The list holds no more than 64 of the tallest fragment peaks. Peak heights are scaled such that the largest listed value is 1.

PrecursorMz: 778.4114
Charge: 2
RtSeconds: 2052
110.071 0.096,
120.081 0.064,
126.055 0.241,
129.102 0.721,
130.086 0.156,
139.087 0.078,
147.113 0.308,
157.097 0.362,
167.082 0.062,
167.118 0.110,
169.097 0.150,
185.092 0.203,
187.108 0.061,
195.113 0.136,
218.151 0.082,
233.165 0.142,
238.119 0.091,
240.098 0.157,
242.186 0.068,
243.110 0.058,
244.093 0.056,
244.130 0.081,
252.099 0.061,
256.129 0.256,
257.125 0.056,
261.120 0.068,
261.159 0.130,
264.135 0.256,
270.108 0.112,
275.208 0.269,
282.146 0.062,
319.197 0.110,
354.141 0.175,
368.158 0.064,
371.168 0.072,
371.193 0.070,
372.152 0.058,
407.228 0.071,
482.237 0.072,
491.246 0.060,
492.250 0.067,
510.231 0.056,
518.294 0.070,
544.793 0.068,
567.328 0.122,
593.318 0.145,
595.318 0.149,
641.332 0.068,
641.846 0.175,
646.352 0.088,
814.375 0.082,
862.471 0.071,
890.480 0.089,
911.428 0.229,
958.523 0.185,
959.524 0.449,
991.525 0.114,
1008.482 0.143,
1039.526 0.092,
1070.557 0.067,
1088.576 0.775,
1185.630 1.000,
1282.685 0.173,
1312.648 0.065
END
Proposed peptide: VSSPPPTIMQQN[Deamidated]KK
Reliability: 65%
Lower-ranked matches: VSSPPPTIMQQ[Deamidated]NKK, probability 30%
The peaks do not settle the modification site.
Protein's organism: Homo sapiens | Measured neutral mass: 1554.808 Da
Fragment annotation (top candidate): 129.102 [y1-H2O], 130.086 [y1-NH3], 147.113 [y1], 157.097 [SP-CO internal], 167.082 [SP-H2O internal], 167.118 [PP-CO internal], 169.097 [b2-H2O], 185.092 [SP internal], 187.108 [b2], 195.113 [PP internal], 244.093 [QN[Deamidated] internal], 244.130 [N[Deamidated]K internal], 256.129 [b3-H2O], 257.125 [QQ internal], 264.135 [SPP-H2O internal], 275.208 [y2], 282.146 [SPP internal], 371.193 [b4], 372.152 [QQN[Deamidated] internal], 518.294 [y4], 544.793 [y9²⁺], 593.318 [y10²⁺], 641.846 [y11²⁺], 646.352 [y5], 890.480 [y7], 991.525 [y8], 1088.576 [y9], 1185.630 [y10], 1282.685 [y11]

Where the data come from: Species: Homo sapiens. The sample: clinical group: histologically normal; time: adult; material: rectum; extract: basic reversed-phase peptide fractionation; method: basic reversed-phase fractionation, LTQ Orbitrap Elite; fraction: 02. The sample was digested using trypsin. Fragmentation | HCD.